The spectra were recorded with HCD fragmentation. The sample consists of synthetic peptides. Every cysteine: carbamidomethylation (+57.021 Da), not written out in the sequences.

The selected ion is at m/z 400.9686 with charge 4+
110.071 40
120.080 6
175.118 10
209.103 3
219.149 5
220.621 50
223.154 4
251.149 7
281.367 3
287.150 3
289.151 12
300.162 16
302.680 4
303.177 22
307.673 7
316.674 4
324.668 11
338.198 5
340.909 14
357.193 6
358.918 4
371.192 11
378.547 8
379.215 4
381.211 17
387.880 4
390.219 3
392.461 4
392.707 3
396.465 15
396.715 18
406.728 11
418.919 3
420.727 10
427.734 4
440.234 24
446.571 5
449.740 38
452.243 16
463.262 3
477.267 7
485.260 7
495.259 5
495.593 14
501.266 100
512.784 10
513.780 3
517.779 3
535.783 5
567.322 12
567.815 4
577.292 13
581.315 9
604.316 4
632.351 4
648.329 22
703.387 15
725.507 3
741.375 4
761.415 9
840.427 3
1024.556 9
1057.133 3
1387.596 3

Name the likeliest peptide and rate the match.
VFRQTAHLAHHQR
Est. probability: 99%

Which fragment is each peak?
y12+++ (501.27) | y3++ (220.62) | immonium H (110.07) | y7++ (449.74) | y3 (440.23) | y5 (648.33) | y2 (303.18) | prec-NH3++++ (396.72) | y6++ (381.21) | y11+++ (452.24) | y7+++ (300.16) | b6 (703.39) | prec-H2O++++ (396.47) | y4 (577.29) | y4++ (289.15) | y5++ (324.67) | b7++ (420.73) | b9++ (512.78) | y1 (175.12) | b10++ (581.32) | b9 (1024.56) | y6 (761.42) | b8++ (477.27) | y8++ (485.26) | int. HL (251.15) | b5-H2O++ (307.67) | immonium F (120.08) | a2 (219.15) | y9++ (535.78) | b5 (632.35) | b10+++ (387.88) | b5++ (316.67) | int. HL-CO (223.15) | int. AH (209.10)

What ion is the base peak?
m/z 501.266 is due to y12+++, that is, the last 12 residues (FRQTAHLAHHQR), charge 3+.

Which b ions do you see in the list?
b5, b6, b7, b8, b9 and b10.